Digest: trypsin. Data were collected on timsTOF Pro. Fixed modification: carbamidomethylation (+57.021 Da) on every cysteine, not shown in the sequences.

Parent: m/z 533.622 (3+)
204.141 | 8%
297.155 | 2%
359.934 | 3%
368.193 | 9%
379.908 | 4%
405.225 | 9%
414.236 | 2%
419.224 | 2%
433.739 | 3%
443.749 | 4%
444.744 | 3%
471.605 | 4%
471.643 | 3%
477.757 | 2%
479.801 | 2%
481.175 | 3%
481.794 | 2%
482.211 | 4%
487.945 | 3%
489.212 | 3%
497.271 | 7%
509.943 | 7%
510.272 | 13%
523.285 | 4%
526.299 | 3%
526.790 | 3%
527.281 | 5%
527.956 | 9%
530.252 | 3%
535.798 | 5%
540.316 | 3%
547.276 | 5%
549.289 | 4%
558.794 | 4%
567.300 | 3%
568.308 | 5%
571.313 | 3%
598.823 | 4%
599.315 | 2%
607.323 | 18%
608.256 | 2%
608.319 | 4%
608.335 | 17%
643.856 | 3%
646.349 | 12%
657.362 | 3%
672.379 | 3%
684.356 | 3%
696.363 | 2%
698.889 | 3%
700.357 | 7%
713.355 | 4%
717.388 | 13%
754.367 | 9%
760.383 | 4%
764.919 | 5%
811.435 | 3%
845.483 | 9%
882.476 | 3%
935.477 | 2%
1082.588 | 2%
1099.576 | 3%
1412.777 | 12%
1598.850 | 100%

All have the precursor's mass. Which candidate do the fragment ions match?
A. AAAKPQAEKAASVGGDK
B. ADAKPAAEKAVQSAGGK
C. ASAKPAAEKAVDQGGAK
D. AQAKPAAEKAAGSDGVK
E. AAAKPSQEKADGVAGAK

The answer is ADAKPAAEKAVQSAGGK, option B.

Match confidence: secure
Labelled peaks:
y5	419.22
y6	547.28
y7	646.35
y8	717.39
y9	845.48
y11 2+	523.29
y12 2+	558.79
y13 2+	607.32
y15	1412.78
y16 3+	509.94
b8	754.37
b9	882.48
b11 2+	526.79
y6-NH3	530.25
y8-NH3	700.36
y9-H2O 2+	414.24
y12-NH3	1099.58
y13-NH3 2+	598.82
b4-H2O	368.19
b10-H2O	935.48
parent	1598.85
int(PAAEK)	497.27
int(PAAEKA)	568.31